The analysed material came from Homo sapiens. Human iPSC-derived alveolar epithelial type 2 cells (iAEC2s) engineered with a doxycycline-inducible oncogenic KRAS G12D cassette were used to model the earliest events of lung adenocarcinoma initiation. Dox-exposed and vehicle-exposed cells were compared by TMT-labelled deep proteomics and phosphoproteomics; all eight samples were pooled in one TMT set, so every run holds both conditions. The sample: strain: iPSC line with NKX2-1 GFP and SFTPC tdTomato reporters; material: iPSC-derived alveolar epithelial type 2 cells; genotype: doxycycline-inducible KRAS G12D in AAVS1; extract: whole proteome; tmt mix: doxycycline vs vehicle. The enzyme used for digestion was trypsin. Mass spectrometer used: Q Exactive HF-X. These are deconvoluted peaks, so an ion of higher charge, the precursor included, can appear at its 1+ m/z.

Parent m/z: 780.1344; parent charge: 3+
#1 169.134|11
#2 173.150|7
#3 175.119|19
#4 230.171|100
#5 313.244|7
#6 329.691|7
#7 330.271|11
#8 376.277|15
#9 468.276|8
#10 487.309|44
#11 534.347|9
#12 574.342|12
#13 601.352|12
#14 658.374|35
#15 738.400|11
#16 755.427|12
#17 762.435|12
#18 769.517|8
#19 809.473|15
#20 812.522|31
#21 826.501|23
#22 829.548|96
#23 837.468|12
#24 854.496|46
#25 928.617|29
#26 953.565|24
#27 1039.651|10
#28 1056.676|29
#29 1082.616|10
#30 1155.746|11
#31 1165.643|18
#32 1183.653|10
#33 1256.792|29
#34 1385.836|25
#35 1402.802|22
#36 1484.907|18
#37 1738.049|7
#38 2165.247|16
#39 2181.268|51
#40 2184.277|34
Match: K[TMT6plex]ENGPVVETVQVPLSK[TMT6plex]R
Est. probability: 75%
Runners-up: [TMT6plex]-KENGPVVETVQVPLSK[TMT6plex]R 20%
From protein: Polyribonucleotide nucleotidyltransferase 1, mitochondrial (PNPT1, Q8TCS8) | Position in protein: 601-617 | Neutral mass: 2337.381 Da
Identified fragments, assuming the first: 175.12 y1 +R; 829.55 y5; 928.62 y6 +V; 1056.68 y7 +Q; 1155.75 y8 +V; 1256.79 y9 +T; 1385.84 y10 +E; 1484.91 y11 +V; 1738.05 y14 +GPV; 487.31 b2 +K[TMT6plex]E; 601.35 b3 +N; 658.37 b4 +G; 329.69 b4++; 755.43 b5 +P; 854.50 b6 +V; 953.57 b7 +V; 1082.62 b8 +E; 1183.65 b9 +T; 812.52 y5-NH3; 1039.65 y7-NH3; 738.40 b5-NH3; 837.47 b6-NH3; 468.28 b7-H2O++; 1165.64 b9-H2O; 330.27 a1; 826.50 a6; 230.17 tag ion